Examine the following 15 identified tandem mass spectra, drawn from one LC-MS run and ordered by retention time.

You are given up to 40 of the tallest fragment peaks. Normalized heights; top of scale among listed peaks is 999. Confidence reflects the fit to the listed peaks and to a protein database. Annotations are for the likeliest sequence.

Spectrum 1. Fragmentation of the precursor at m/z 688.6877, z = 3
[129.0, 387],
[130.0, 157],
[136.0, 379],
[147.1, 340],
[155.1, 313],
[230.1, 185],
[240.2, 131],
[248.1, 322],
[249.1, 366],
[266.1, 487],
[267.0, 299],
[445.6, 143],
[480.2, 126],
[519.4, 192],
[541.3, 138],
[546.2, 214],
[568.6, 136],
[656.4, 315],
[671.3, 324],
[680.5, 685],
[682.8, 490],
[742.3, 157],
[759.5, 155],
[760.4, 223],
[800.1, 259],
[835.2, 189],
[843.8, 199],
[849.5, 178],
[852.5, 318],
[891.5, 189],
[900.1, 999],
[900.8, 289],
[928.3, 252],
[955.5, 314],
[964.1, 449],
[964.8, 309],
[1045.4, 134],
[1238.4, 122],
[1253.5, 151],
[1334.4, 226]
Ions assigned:
- 147.1: y1
- 248.1: y2
- 546.2: y5
- 800.1: y14++
- 849.5: y15++
- 900.1: y16++
- 964.1: y17++
- 266.1: b2
- 852.5: b15++
- 568.6: b15+++
- 129.0: y1-H2O
- 230.1: y2-H2O
- 249.1: b2-NH3
- 843.8: b15-NH3++ or b15-H2O++
- 682.8: prec-H2O+++
Assignment: HQTVQLPREGQEDQGLTK, 90%
Mods: none
Molecular formula: C86H142N28O31
Order not fixed by the main ion series: Q5-D13, Q14-G15

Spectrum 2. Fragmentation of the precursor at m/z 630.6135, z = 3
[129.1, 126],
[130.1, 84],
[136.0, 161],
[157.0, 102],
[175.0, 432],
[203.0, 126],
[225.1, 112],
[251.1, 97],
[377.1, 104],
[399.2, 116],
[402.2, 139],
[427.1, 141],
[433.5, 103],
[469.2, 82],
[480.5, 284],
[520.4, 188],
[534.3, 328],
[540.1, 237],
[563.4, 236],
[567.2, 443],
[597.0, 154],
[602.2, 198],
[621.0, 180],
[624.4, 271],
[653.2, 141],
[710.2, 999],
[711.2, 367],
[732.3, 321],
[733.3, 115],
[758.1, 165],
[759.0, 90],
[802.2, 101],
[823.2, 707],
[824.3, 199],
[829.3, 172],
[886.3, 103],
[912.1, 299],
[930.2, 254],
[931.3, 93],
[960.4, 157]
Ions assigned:
- 175.0: y1
- 377.1: y3
- 540.1: y4
- 653.2: y5
- 710.2: y6
- 823.2: y7
- 960.4: y8
- 567.2: y10++
- 624.4: y11++
- 732.3: y13++
- 563.4: y15+++
- 203.0: b2
- 427.1: b4
- 758.1: b7
- 829.3: b8
- 930.2: b9
- 157.0: y1-H2O
- 136.0: imm Y
- 711.2: y6 iso1
- 759.0: b7 iso1
- 824.3: y7 iso1
- 931.3: b9 iso1
Assignment: SDSHSEDATHLGLYSDR, 99%
Mods: none
Molecular formula: C77H116N24O32
Order not fixed by the main ion series: S1-D2, S3-H4, S5-E6, S15-D16

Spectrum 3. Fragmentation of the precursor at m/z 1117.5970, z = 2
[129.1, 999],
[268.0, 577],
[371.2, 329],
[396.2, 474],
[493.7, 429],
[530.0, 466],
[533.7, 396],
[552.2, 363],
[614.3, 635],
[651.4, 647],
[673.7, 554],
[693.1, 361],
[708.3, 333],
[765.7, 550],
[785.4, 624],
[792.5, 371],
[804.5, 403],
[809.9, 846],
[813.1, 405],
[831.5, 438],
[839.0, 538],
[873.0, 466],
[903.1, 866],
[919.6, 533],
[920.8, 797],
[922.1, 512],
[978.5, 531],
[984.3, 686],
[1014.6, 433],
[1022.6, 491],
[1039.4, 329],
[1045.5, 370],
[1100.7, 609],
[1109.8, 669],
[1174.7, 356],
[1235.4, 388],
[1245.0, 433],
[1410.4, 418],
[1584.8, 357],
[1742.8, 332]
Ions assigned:
- 1100.7: y9
- 792.5: y16++
- 984.3: y20++
- 396.2: b4
- 651.4: b7
- 708.3: b8
- 919.6: b11
- 129.1: y1-H2O
Assignment: GPLKPSAGPGGGGTQTQQINQLK, 90%
Mods: none
Molecular formula: C95H160N30O32
Order not fixed by the main ion series: G1-L3, P5-A7, P9-G11, G12-T14, Q15-K23

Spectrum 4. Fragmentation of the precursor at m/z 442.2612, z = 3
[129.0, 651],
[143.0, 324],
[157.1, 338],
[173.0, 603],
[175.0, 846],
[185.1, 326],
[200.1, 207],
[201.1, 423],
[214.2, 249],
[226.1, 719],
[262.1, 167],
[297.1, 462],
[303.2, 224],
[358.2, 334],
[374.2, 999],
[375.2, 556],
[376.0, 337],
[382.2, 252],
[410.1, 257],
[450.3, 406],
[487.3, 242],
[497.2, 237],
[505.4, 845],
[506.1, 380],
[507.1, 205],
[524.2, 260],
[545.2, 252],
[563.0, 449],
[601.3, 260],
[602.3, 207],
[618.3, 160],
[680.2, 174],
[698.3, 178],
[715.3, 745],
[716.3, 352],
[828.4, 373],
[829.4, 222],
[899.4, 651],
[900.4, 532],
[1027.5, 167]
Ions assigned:
- 175.0: y1
- 303.2: y2
- 374.2: y3
- 487.3: y4
- 601.3: y5
- 715.3: y6
- 358.2: y6++
- 828.4: y7
- 899.4: y8
- 450.3: y8++
- 1027.5: y9
- 563.0: y10++
- 201.1: b2
- 497.2: b5
- 157.1: y1-H2O
- 698.3: y6-NH3
- 173.0: a2
- 716.3: y6 iso1
- 829.4: y7 iso1
Assignment: LSPQALNNIAKR, 99%
Mods: none
Molecular formula: C57H101N19O17
Order not fixed by the main ion series: L1-S2

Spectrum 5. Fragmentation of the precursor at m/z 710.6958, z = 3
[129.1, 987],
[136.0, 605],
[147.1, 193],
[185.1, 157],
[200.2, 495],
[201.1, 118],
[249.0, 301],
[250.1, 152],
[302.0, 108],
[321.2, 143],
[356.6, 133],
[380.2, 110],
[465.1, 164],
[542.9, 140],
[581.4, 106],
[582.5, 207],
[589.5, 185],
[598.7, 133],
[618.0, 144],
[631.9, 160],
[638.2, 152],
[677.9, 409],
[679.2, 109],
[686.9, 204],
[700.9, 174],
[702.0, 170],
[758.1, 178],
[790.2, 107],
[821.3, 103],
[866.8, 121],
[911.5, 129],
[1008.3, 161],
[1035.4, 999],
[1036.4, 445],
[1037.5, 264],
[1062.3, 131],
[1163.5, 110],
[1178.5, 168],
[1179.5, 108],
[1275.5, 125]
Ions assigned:
- 147.1: y1
- 911.5: y8
- 1178.5: y11
- 589.5: y11++
- 1275.5: y12
- 638.2: y12++
- 686.9: y13++
- 758.1: b6
- 129.1: y1-H2O
- 677.9: y13-H2O++
- 249.0: b2-NH3
- 1179.5: y11 iso1
Assignment: QHHQQVPPPGLESFSSQVK, 90%
Mods: none
Molecular formula: C94H144N28O29
Order not fixed by the main ion series: Q1-V6, P9-L11, E12-V18

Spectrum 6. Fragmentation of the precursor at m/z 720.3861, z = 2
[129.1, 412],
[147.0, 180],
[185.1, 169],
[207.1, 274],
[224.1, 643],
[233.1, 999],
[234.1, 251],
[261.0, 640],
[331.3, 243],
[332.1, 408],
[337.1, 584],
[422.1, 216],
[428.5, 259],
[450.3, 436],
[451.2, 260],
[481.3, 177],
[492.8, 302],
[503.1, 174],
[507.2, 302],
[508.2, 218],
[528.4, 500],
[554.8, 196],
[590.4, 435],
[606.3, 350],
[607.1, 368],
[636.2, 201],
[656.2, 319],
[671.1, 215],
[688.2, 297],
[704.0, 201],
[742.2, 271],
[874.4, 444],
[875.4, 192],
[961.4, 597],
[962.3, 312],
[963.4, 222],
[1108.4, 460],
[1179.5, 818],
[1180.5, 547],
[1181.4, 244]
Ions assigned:
- 147.0: y1
- 503.1: y4
- 688.2: y6
- 874.4: y8
- 961.4: y9
- 481.3: y9++
- 1108.4: y10
- 554.8: y10++
- 1179.5: y11
- 590.4: y11++
- 261.0: b2
- 332.1: b3
- 129.1: y1-H2O
- 233.1: a2
- 875.4: y8 iso1
- 962.3: y9 iso1
- 1180.5: y11 iso1
Assignment: FIAFSGEGQSLRK, 99%
Mods: none
Molecular formula: C65H102N18O19
Order not fixed by the main ion series: F1-I2, G6-E7, G8-Q9, S10-R12

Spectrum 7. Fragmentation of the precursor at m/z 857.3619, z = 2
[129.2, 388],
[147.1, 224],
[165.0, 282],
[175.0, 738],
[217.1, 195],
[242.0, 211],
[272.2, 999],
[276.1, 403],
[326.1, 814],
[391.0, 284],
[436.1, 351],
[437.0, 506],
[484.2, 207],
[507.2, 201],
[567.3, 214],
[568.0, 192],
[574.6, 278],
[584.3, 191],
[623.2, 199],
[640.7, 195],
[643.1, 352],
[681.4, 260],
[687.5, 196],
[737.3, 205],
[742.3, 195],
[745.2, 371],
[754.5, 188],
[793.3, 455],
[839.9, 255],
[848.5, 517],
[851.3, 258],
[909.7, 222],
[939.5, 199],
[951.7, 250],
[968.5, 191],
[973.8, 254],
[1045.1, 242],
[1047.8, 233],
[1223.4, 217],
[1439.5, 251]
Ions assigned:
- 175.0: y1
- 272.2: y2
- 745.2: y6
- 276.1: b2
- 391.0: b3
- 848.5: prec-H2O++
Assignment: FQDTFNTDPNM(+15.99)DPR, 90%
Mods: oxidation on M11
Molecular formula: C72H104N20O27S
Order not fixed by the main ion series: F1-Q2, T4-D8, P9-D12

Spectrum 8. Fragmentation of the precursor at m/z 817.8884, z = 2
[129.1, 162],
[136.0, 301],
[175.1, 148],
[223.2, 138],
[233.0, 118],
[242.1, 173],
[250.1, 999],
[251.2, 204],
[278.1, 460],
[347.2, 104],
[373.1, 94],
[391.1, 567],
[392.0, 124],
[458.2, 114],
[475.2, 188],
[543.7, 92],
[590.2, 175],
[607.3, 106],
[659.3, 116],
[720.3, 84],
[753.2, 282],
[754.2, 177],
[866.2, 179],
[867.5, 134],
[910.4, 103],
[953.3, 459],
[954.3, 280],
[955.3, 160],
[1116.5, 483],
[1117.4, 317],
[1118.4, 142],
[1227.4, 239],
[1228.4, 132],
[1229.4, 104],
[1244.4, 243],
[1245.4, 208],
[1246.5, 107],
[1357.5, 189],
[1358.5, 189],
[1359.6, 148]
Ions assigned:
- 347.2: y3
- 475.2: y4
- 590.2: y5
- 753.2: y6
- 866.2: y7
- 953.3: y8
- 1116.5: y9
- 1244.4: y10
- 1357.5: y11
- 278.1: b2
- 391.1: b3
- 129.1: y1-H2O
- 458.2: y4-NH3
- 1227.4: y10-NH3
- 373.1: b3-H2O
- 250.1: a2
- 136.0: imm Y
- 392.0: b3 iso1
- 754.2: y6 iso1
- 954.3: y8 iso1
- 1117.4: y9 iso1
- 1228.4: y10-NH3 iso1
- 1245.4: y10 iso1
- 1358.5: y11 iso1
Assignment: NYLQYSLYDQAEK, 99%
Mods: none
Molecular formula: C74H107N17O25
Order not fixed by the main ion series: N1-Y2, A11-K13

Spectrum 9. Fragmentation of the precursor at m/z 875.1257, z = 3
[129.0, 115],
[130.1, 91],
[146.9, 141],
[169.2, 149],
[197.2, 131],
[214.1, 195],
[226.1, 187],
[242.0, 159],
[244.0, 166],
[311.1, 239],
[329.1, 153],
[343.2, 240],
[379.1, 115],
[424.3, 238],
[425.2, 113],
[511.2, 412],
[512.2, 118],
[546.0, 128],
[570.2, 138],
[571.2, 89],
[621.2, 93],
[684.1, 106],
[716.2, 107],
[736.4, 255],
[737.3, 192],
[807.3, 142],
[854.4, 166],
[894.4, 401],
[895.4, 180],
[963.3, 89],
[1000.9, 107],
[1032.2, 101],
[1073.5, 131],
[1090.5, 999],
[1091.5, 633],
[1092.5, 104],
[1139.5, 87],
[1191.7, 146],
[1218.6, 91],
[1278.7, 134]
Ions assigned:
- 146.9: y1
- 343.2: y3
- 511.2: y5
- 736.4: y7
- 807.3: y8
- 894.4: y9
- 1090.5: y11
- 546.0: y11++
- 1278.7: y13
- 242.0: b2
- 329.1: b3
- 129.0: y1-H2O
- 621.2: y6-H2O
- 1073.5: y11-NH3
- 311.1: b3-H2O
- 424.3: b4-H2O
- 214.1: a2
- 1191.7: y25++ or y12
- 512.2: y5 iso1
- 895.4: y9 iso1
Assignment: QISIPASTSANSSTSTPVSAPQPAPVK, 90%
Mods: none
Molecular formula: C112H187N31O41
Order not fixed by the main ion series: Q1-I2, I4-T14, S15-T16, P17-V18, P21-Q22, P23-A24, P25-V26

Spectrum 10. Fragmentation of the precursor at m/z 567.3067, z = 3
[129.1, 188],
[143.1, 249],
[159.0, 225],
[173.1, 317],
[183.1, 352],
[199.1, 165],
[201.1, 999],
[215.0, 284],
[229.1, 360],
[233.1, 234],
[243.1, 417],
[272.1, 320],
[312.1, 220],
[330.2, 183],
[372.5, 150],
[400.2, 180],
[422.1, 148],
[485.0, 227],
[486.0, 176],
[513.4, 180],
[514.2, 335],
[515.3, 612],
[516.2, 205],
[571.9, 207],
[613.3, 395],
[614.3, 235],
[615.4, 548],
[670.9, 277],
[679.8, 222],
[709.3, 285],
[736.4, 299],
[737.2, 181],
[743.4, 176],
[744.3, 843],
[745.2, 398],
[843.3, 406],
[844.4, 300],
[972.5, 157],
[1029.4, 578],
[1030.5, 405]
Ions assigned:
- 272.1: y2
- 400.2: y3
- 514.2: y4
- 613.3: y5
- 744.3: y6
- 372.5: y6++
- 843.3: y7
- 422.1: y7++
- 972.5: y8
- 1029.4: y9
- 515.3: y9++
- 571.9: y10++
- 615.4: y11++
- 679.8: y12++
- 736.4: y13++
- 229.1: b2
- 670.9: y12-H2O++
- 201.1: a2
- 745.2: y6 iso1
- 1030.5: y9 iso1
Assignment: EVLESLGEVMVNKPR, 99%
Mods: none
Molecular formula: C73H126N20O24S
Order not fixed by the main ion series: E1-V2, P14-R15

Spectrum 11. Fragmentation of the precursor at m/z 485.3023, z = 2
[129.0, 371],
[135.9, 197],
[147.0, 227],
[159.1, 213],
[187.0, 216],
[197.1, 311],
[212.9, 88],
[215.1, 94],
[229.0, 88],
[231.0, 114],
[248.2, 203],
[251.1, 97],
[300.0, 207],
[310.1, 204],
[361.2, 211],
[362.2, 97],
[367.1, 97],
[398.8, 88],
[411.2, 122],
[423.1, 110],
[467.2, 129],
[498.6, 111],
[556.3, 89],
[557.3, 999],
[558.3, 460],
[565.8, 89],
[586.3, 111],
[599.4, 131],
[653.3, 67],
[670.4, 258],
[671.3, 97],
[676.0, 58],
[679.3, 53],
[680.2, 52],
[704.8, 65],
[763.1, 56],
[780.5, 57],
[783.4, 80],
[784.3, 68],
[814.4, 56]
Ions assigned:
- 147.0: y1
- 248.2: y2
- 361.2: y3
- 557.3: y5
- 670.4: y6
- 783.4: y7
- 187.0: b2
- 300.0: b3
- 129.0: y1-H2O
- 653.3: y6-NH3
- 159.1: a2
- 231.0: y2-NH3 or y4++
- 558.3: y5 iso1
- 671.3: y6 iso1
Assignment: ADIIPVLTK, 99%
Mods: none
Molecular formula: C45H80N10O13
Order not fixed by the main ion series: A1-D2, P5-V6

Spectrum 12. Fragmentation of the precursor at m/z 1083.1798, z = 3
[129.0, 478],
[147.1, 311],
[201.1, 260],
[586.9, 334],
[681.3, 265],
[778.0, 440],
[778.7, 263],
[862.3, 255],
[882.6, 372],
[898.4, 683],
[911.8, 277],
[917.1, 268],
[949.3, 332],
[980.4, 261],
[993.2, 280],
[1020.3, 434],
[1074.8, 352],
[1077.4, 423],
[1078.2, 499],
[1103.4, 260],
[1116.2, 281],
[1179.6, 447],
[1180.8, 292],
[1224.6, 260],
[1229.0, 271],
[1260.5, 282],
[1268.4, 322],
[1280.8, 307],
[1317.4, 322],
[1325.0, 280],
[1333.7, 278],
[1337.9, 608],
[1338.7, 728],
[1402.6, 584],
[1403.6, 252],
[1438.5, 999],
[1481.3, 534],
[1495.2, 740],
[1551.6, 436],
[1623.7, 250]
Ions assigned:
- 147.1: y1
- 882.6: b7
- 778.0: b15++
- 898.4: b18++
- 949.3: b19++
- 1179.6: b24++
- 1280.8: b26++
- 1337.9: b27++
- 1402.6: b28++
- 1438.5: b29++
- 1551.6: b31++
- 129.0: y1-H2O
- 1333.7: y13-H2O
- 911.8: y18++ or y28-NH3+++
- 1077.4: prec-H2O+++
Assignment: (-17.03)-QEEEARRATAASAAEAGITSTTGDDSDEALLK, 90%
Mods: cyclisation to pyroglutamate on the N-terminus
Molecular formula: C131H215N39O57
Order not fixed by the main ion series: Q1-R7, A8-E15, A16-I18, S20-D24, D25-S26

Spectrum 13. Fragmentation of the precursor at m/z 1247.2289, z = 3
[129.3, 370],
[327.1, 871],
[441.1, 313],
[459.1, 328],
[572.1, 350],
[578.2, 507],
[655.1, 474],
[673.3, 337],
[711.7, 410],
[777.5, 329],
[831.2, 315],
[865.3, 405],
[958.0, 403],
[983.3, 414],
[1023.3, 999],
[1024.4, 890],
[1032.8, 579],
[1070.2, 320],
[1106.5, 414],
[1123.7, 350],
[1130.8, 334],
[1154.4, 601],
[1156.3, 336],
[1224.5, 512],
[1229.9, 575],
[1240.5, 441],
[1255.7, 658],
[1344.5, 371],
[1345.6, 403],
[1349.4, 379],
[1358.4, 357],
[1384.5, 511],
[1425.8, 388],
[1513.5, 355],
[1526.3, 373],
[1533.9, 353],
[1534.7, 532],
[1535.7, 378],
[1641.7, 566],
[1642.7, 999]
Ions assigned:
- 578.2: y6
- 865.3: y9
- 1023.3: y11
- 1154.4: y12
- 1255.7: y13
- 1384.5: y14
- 1533.9: y29++
- 673.3: b6
- 1358.4: b12
- 327.1: b3-H2O
- 572.1: b5 or b10++
- 1641.7: y16 or y31++
Assignment: ETNLNTPESRTDPDLTQSVEQETMGTAESSAASDK, 90%
Mods: none
Molecular formula: C149H243N43O67S
Order not fixed by the main ion series: E1-T6, P7-D12, P13-Q21, G25-T26, A27-S29, S30-K35

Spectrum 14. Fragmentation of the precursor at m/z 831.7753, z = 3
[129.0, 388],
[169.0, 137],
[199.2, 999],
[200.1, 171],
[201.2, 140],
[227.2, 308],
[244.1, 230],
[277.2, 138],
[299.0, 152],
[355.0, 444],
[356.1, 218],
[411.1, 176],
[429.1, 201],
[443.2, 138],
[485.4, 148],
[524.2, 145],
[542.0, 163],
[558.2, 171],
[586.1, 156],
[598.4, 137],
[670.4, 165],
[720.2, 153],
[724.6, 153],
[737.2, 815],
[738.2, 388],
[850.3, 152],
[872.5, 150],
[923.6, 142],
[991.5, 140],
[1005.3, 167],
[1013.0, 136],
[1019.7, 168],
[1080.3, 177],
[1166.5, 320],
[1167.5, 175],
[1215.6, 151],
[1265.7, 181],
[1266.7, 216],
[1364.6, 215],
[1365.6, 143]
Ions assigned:
- 737.2: y6
- 850.3: y7
- 1166.5: y10
- 1265.7: y11
- 1364.6: y12
- 1005.3: y18++
- 670.4: y18+++
- 227.2: b2
- 129.0: y1-H2O
- 720.2: y6-NH3
- 199.2: a2
- 485.4: b4 or y4-H2O
- 738.2: y6 iso1
- 1167.5: y10 iso1
- 1365.6: y12 iso1
Assignment: LIEESTIDEVVVTNTIPHEVQK, 90%
Mods: none
Molecular formula: C109H181N27O39
Order not fixed by the main ion series: S5-V10, T13-T15, P17-K22

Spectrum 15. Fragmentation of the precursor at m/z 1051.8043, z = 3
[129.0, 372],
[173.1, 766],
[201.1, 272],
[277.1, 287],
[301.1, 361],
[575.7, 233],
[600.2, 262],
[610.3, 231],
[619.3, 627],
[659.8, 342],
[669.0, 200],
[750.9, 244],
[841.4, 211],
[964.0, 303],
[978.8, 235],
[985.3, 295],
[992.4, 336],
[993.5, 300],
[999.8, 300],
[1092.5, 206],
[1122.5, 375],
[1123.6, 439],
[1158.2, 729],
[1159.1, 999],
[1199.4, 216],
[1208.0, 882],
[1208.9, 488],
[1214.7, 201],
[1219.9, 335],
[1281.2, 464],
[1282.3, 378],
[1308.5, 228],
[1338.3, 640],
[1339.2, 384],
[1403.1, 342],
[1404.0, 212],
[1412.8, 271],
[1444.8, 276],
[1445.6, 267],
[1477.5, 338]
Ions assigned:
- 301.1: y3
- 600.2: y6
- 1123.6: y21++
- 1159.1: y22++
- 1477.5: y27++
- 985.3: y27+++
- 201.1: b2
- 750.9: b13++
- 129.0: y1-H2O
- 173.1: a2
Assignment: TVM(+15.99)ENFVAFVDKCCAADDKEACFAVEGPK, 90%
Mods: oxidation on M3
Molecular formula: C136H209N33O45S4
Order not fixed by the main ion series: T1-V2, M3-V7, F9-C13, C14-F23, A24-E26, G27-K29

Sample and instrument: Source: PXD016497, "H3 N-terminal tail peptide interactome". Sample from Xenopus laevis. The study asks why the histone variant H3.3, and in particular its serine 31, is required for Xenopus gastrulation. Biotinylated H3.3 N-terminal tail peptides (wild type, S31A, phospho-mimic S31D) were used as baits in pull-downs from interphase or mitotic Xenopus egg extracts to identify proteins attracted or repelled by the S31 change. Sample conditions: material: egg extract; extract: biotinylated H3.3 N-terminal tail peptide pull-down, streptavidin beads. Proteolysis was carried out with trypsin. Run on Orbitrap Fusion, fragmented with HCD. Expect fragment mass errors of up to 0.5 m/z.